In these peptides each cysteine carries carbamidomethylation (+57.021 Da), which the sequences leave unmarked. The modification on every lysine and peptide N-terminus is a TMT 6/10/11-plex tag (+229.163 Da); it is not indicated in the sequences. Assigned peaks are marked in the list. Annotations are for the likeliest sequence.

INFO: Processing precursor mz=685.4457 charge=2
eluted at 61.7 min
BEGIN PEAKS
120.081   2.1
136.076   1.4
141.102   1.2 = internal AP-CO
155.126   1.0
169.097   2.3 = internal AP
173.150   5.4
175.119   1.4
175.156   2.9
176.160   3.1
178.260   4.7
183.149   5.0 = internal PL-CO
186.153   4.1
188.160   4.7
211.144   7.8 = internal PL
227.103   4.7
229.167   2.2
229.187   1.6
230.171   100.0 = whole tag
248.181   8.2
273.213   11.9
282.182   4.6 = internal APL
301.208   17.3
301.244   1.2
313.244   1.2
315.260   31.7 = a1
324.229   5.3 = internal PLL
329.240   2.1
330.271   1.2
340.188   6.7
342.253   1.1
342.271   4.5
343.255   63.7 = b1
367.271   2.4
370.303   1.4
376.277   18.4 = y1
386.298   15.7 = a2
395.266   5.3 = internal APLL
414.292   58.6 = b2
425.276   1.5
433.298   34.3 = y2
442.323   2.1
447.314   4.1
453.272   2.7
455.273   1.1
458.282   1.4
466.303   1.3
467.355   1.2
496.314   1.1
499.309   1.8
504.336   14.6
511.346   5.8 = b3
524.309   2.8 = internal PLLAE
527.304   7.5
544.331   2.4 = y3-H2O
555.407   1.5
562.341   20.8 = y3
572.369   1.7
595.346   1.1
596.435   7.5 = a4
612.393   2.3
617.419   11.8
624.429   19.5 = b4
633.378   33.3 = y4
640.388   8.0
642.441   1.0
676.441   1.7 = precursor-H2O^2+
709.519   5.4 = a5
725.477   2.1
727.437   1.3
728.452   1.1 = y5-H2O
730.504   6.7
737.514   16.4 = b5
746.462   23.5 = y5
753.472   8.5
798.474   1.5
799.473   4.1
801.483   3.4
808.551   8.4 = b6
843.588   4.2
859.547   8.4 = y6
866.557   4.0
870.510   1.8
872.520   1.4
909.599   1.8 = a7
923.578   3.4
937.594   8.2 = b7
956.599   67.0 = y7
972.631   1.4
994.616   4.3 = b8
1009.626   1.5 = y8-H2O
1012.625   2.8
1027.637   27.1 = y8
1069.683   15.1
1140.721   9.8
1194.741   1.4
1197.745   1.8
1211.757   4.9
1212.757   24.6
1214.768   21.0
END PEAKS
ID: LAPLLAEGK - firm, 99%
Monoisotopic mass: 1368.8746 Da | Precursor error: +1.6 ppm | Share of listed intensity explained: 68% | Bonds covered: 8 of 8 | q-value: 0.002

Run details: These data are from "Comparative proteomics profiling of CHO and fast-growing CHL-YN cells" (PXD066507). Taxon: Cricetulus griseus. Sample details: tmt channels: CHO-K1-IgG cells, CHL-YN-IgG cells, lung tissue (triplicates); fraction: 24. Digest: trypsin. Which instrument and fragmentation? Orbitrap Fusion Lumos and HCD.